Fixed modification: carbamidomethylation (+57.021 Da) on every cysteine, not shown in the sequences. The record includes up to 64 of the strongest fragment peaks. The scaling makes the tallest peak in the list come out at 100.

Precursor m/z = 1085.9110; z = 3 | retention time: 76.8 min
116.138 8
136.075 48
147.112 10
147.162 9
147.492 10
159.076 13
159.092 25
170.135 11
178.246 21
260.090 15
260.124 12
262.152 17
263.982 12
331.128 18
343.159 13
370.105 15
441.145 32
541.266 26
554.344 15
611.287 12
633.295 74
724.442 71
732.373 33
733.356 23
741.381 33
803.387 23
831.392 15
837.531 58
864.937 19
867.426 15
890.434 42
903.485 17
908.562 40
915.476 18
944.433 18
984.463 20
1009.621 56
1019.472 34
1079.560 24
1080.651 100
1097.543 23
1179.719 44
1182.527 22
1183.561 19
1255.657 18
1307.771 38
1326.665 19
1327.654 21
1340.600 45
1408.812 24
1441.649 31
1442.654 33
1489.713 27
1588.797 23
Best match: SGDAPLTVNELGTAYVSATTGAVATALGLNALTK(+8) 99%
Molecular formula: C135[13C]6H235N35[15N]2O50
Calculated monoisotopic mass: 3254.7126 Da
Mass error: -0.4 ppm
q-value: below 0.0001
Protein: Sideroflexin-1 (SFXN1, Q9H9B4)
Location: 137-170
Organism: Homo sapiens
Labelled peaks:
554.344 → y5
724.442 → y7 +GL
837.531 → y8 +L
908.562 → y9 +A
1009.621 → y10 +T
1080.651 → y11 +A
1179.719 → y12 +V
1307.771 → y14 +GA
1408.812 → y15 +T
260.090 → b3 +SGD
331.128 → b4 +A
541.266 → b6 +PL
741.381 → b8 +TV
984.463 → b10 +NE
1097.543 → b11 +L
1326.665 → b14 +GTA
1489.713 → b15 +Y
1588.797 → b16 +V
159.076 → internal GT
260.124 → internal SAT
136.075 → immonium Y

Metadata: The sample comes from Homo sapiens. Sample details: strain: PC-3; material: cells; extract: streptavidin pull-down of APEX-biotinylated proteins; silac mix: light empty-vector APEX control and heavy APEX-G3BP1. Proteins were subjected to digestion with trypsin. Instrument: Orbitrap Fusion Lumos (fragmentation by HCD).